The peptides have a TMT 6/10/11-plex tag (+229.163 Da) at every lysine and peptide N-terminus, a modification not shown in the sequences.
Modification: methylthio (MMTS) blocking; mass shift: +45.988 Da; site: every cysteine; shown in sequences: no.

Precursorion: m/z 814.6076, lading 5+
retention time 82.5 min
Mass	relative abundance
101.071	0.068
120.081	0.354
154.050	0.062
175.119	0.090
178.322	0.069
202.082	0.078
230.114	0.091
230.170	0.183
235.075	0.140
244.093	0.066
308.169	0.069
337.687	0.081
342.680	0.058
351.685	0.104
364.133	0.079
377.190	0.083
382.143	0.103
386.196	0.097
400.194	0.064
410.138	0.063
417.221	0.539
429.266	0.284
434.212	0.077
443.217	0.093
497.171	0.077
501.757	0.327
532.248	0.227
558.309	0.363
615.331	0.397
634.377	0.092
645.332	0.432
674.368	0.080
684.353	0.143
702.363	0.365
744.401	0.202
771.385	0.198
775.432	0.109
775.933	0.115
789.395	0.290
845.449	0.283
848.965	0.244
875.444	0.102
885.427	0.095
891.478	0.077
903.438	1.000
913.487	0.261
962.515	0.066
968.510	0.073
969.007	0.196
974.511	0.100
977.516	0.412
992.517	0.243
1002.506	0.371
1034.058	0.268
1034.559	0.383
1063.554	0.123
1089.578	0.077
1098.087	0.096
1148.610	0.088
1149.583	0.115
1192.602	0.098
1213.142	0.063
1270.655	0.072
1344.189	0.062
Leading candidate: AGAEGSSNVFSM[Oxidation]FDQTQIQEFKEAFTVIDQNR
How sure: 99%
PTMs: oxidation on M12; Chemical formula: C172[13C]8H276N44[15N]2O59S; Calculated monoisotopic mass: 4067.9941 Da; Precursor error: +1.9 ppm; Backbone bonds with an ion: 24 of 31; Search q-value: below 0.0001; Protein's organism: Mus musculus; Precursor neutral mass: 4068.002 Da; Residues whose order the peaks leave open: A1-A3, S11-Q15, Q30-N31
Explained peaks: 101.07 [imm. Q]; 120.08 [imm. F]; 175.12 [y1]; 202.08 [internal SN]; 230.11 [internal QT]; 230.17 [tag ion]; 235.08 [internal SM[Oxidation]]; 244.09 [internal DQ]; 364.13 [internal FSM[Oxidation]-H2O]; 382.14 [internal FSM[Oxidation]]; 400.19 [y3-NH3]; 410.14 [internal M[Oxidation]FD]; 417.22 [y3]; 429.27 [b3]; 497.17 [internal SM[Oxidation]FD]; 532.25 [y4]; 558.31 [b4]; 615.33 [b5]; 634.38 [internal EFK]; 645.33 [y5]; 674.37 [a6]; 684.35 [b6-H2O]; 702.36 [b6]; 744.40 [y6]; 771.39 [b7-H2O]; 775.43 [y11++]; 775.93 [y11++ isotope]; 789.40 [b7]; 845.45 [y7]; 848.97 [y12++]; 875.44 [a8]; 885.43 [b8-H2O]; 903.44 [b8]; 913.49 [y13++]; 968.51 [y14-H2O++]; 969.01 [y14-NH3++]; 974.51 [y8-H2O]; 977.52 [y14++]; 992.52 [y8]; 1002.51 [b9]; 1034.06 [y15++]; 1034.56 [y15++ isotope]; 1063.55 [y9]; 1089.58 [y16-NH3++]; 1098.09 [y16++]; 1148.61 [y17++]; 1149.58 [b10]; 1192.60 [y10]

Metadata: Sample origin: Mus musculus. Proteins were digested with trypsin. The data come from Orbitrap Fusion Lumos.